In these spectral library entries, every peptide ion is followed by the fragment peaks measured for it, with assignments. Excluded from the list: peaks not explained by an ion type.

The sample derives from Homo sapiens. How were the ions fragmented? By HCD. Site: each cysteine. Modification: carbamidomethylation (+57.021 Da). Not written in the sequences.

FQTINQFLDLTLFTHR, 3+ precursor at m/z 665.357
110.072, 6.2 <imm. H>
120.081, 100.0 <imm. F>
175.119, 26.7 <y(1)+>
187.145, 13.5 <int TI-CO>
197.129, 4.0 <int TI-H2O>
215.140, 4.4 <int TI>
228.135, 5.0 <int IN>
243.110, 11.3 <int NQ>
249.124, 4.2 <int FT>
259.110, 10.4 <b(2)-NH3+>
276.136, 12.0 <b(2)+>
359.168, 3.1 <b(3)-H2O+>
390.177, 4.8 <int NQF>
413.229, 16.7 <y(3)+>
560.293, 20.9 <y(4)+>
604.319, 5.8 <b(5)+>
673.383, 13.0 <y(5)+>
732.377, 3.3 <b(6)+>
774.430, 24.4 <y(6)+>
869.498, 4.1 <y(7)-H2O+>
887.513, 15.8 <y(7)+>
1002.542, 19.8 <y(8)+>
1115.634, 11.8 <y(9)+>
P(correct): 99%

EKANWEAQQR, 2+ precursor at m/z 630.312
175.120, 26.4 <y(1)+>
186.088, 6.8 <int AN>
240.135, 49.7 <b(2)-H2O+>
258.146, 7.0 <b(2)+>
311.171, 12.0 <b(3)-H2O+>
329.183, 30.4 <b(3)+>
414.213, 8.7 <y(3)-NH3+>
431.236, 8.9 <y(3)+>
502.274, 55.9 <y(4)+>
565.791, 11.7 <y(9)++>
611.294, 10.6 <b(5)-H2O+>
612.273, 28.5 <b(5)-NH3+>
621.805, 53.9 <parent-NH3++>
817.391, 55.3 <y(6)+>
931.437, 50.5 <y(7)+>
1002.480, 100.0 <y(8)+>
P(correct): 99%